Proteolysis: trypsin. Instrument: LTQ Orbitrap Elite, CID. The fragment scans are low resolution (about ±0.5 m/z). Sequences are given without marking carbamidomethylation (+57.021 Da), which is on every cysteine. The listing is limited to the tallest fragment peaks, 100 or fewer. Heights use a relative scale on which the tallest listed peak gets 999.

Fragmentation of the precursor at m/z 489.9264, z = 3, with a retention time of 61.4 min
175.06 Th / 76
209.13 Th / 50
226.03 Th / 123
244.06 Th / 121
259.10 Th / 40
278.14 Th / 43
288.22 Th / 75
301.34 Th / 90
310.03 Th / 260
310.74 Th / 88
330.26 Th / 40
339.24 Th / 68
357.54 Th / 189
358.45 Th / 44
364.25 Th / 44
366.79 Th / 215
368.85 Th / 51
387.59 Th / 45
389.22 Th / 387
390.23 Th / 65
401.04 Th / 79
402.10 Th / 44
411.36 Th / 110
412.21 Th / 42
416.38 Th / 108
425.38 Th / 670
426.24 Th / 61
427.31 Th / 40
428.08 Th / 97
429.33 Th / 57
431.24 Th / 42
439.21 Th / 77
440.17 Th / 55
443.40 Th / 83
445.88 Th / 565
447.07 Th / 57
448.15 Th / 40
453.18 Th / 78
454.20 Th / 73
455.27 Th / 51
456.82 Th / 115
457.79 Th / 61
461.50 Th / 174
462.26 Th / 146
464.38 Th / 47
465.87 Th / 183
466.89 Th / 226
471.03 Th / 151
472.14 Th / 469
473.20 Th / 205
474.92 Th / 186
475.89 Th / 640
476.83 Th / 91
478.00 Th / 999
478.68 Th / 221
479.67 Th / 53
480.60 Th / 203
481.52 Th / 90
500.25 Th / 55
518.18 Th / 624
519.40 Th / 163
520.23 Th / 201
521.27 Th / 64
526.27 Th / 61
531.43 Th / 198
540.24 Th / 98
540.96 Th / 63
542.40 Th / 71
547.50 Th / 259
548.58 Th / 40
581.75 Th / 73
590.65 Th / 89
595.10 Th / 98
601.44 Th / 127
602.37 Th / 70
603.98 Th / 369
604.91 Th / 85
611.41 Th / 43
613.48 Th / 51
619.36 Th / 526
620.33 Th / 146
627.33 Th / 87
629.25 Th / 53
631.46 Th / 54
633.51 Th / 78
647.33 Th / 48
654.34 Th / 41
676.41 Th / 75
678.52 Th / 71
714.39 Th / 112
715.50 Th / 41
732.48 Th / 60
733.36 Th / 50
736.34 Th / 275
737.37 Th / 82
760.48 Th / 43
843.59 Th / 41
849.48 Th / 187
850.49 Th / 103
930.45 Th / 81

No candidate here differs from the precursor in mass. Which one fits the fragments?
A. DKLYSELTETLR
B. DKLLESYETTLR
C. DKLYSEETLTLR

A

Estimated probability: 99%
Identified fragments: 425.38: b7^2 | 475.89: b8^2 | 518.18: y4 | 619.36: y5 | 389.22: y3 | 603.98: y10-18^2 | 736.34: b6 | 466.89: b8-18^2 | 366.79: y6^2 | 520.23: b4 | 531.43: b9-18^2 | 849.48: b7 | 474.92: y8^2 | 465.87: y8-18^2 | 620.33: y5 13C | 244.06: b2 | 416.38: b7-18^2 | 850.49: b7 13C | 540.24: b9^2 | 737.37: b6 13C | 175.06: y1 | 288.22: y2 | 339.24: b3-18 | 390.23: y3 13C | 521.27: b4 13C | 732.48: y6 | 500.25: y4-18 | 647.33: b11^2 | 431.24: y7^2